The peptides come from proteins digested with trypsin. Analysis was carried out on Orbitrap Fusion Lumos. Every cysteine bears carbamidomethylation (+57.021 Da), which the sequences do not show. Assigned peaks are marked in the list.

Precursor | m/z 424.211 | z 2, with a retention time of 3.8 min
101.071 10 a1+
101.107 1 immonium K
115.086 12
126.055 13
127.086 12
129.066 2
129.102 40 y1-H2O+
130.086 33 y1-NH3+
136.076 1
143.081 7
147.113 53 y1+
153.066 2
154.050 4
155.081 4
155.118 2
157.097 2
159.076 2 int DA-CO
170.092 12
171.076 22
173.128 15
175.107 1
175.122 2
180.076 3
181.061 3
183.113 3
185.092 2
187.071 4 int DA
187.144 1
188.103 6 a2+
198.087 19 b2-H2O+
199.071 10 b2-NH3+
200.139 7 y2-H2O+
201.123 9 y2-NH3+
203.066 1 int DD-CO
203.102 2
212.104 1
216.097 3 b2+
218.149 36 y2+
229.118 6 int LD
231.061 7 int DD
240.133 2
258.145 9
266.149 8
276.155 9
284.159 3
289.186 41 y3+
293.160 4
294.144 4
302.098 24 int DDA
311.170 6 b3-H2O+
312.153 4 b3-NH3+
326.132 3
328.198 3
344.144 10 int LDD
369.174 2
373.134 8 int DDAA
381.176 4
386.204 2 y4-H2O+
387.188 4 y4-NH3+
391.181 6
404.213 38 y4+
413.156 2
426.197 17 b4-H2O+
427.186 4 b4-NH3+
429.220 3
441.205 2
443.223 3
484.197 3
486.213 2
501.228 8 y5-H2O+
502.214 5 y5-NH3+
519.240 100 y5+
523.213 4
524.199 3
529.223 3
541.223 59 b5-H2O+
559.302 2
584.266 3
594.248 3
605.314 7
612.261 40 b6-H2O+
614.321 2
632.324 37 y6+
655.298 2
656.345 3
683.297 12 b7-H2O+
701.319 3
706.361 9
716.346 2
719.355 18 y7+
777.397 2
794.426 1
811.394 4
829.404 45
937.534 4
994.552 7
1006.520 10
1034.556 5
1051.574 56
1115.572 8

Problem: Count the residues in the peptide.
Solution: The peptide is 8 residues long.

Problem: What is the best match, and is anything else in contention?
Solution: QSLDDAAK
Confidence: 0.99
Probably mixed in: AATTLDEK (2+), giving b2+ 143.08, y2+ 276.16, y3+ 391.18, y5+ 605.31, y6+ 706.36, y7+ 777.40